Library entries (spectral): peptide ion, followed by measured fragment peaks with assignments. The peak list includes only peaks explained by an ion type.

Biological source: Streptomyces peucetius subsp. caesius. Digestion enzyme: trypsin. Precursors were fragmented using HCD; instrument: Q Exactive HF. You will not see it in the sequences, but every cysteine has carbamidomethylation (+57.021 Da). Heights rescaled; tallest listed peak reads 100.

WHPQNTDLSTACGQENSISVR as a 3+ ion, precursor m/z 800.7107
175.119;100 [y1]
186.088;10 [internal-GQ]
201.123;13 [internal-LS]
216.099;13 [internal-NT]
226.119;15 [internal-PQ]
257.162;10 [y2-NH3]
274.188;16 [y2]
324.147;65 [b2]
329.186;13 [y6-H2O²⁺]
346.120;17 [internal-CGQ]
361.219;67 [y3]
474.304;17 [y4]
496.737;18 [b8²⁺]
556.237;26 [internal-PQNTD]
561.336;46 [y5]
669.323;15 [internal-PQNTDL]
675.377;50 [y6]
787.398;10 [y7-NH3]
804.421;49 [y7]
879.372;41 [b7]
915.457;9 [y8-NH3]
932.481;19 [y8]
972.484;15 [y9-NH3]
989.504;79 [y9]
992.465;27 [b8]
1079.492;14 [b9]
1132.516;20 [y10-NH3]
1149.533;69 [y10]
1220.565;27 [y11]
1251.581;19 [b11]
1390.643;9 [y13-H2O]
Conf.: 99%